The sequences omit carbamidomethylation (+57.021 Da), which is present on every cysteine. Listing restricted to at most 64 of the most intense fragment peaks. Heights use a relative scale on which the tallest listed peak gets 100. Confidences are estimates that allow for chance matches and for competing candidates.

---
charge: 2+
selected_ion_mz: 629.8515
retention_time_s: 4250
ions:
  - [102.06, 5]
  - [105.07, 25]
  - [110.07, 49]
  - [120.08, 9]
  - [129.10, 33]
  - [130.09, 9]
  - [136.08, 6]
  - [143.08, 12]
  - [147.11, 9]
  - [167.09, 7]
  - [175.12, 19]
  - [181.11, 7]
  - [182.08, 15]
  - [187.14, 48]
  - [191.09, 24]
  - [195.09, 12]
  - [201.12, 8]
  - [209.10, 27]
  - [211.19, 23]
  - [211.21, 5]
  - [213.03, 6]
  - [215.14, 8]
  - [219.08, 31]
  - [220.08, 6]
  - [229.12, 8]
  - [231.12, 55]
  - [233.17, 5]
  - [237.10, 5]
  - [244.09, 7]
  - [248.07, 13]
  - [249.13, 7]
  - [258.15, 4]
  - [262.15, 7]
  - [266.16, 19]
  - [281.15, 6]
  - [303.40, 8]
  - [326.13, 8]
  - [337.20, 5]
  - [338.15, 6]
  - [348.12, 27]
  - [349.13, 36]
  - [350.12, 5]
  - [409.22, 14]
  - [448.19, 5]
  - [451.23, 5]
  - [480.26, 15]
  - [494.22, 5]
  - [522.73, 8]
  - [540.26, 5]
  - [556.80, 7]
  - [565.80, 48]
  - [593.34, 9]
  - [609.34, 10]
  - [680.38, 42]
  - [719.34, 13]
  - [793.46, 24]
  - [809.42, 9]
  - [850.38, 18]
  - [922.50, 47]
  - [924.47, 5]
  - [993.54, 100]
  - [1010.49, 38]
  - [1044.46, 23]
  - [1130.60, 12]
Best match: KHAEIASSFIR
Assignment confidence: 99%
Other possibilities: none close
PTMs: none
Chemical formula: C56H91N17O16
Theoretical neutral mass: 1257.6830 Da
Matched intensity: 38%
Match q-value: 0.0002
Stretches of unproven order: S7-I10
Peak annotations: y1+ 175.12; y5+ 609.34; y6+ 680.38; y7+ 793.46; y8+ 922.50; y9+ 993.54; y10+ 1130.60; y10++ 565.80; b2+ 266.16; b3+ 337.20; y10-H2O++ 556.80; b2-NH3+ 249.13; int HAE 338.15; int HAEI 451.23; imm. E 102.06; imm. H 110.07; imm. F 120.08
Probably co-isolated: SCSNESLAFSR (2+, m/z 629.28): b2+ 248.07; y2+ 262.15; y3+ 409.22; y4+ 480.26; y5+ 593.34; y7+ 809.42; y9+ 1010.49

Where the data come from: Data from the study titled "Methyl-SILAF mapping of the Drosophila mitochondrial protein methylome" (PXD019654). Material from Drosophila melanogaster was analysed. Larvae grown on holidic food with light or isotope-labelled serine; total larval proteins reduced, alkylated, trypsin-digested, desalted on C18; LC-MS/MS on Q Exactive HF. Protein digestion was performed with trypsin. Which fragmentation method? HCD.